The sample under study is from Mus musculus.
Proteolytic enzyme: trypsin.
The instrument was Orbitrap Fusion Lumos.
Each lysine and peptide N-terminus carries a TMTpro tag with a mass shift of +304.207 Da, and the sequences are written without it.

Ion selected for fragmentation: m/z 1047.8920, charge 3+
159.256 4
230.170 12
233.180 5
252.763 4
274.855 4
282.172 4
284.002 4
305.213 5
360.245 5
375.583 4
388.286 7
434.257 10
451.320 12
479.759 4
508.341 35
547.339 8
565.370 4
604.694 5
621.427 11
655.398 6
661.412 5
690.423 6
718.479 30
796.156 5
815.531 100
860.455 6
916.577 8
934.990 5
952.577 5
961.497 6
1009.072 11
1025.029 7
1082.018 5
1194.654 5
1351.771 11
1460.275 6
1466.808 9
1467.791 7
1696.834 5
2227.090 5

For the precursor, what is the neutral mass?
From (m/z − 1.00728) × 3 we get 3140.654 Da.

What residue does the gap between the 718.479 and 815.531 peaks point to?
The distance between the peaks is 97.052, which fits the residue mass of proline (P), 97.053.

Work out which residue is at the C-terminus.
Lysine, written K.

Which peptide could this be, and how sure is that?
EIEKQDDM[+15.9949]TSFYNTPPLGK
P(correct): 99%

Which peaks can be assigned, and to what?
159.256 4 ?
230.170 12 ?
233.180 5 ?
252.763 4 ?
274.855 4 ?
282.172 4 ?
284.002 4 ?
305.213 5 whole tag
360.245 5 ?
375.583 4 ?
388.286 7 ?
434.257 10 b1
451.320 12 y1
479.759 4 ?
508.341 35 y2
547.339 8 b2
565.370 4 ?
604.694 5 ?
621.427 11 y3
655.398 6 ?
661.412 5 ?
690.423 6 ?
718.479 30 y4
796.156 5 ?
815.531 100 y5
860.455 6 ?
916.577 8 y6
934.990 5 ?
952.577 5 ?
961.497 6 ?
1009.072 11 ?
1025.029 7 ?
1082.018 5 ?
1194.654 5 ?
1351.771 11 b6
1460.275 6 ?
1466.808 9 b7
1467.791 7 ?
1696.834 5 ?
2227.090 5 ?

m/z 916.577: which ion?
The ion y6 gives the peak at m/z 916.577; it corresponds to the last 6 residues (TPPLGK), charge 1+.

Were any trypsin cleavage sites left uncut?
1; cleavage was missed after K4.

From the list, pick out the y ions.
y1, y2, y3, y4, y5 and y6.

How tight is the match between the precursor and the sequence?
Theoretical m/z = 1047.8913, thus error = +0.6 ppm.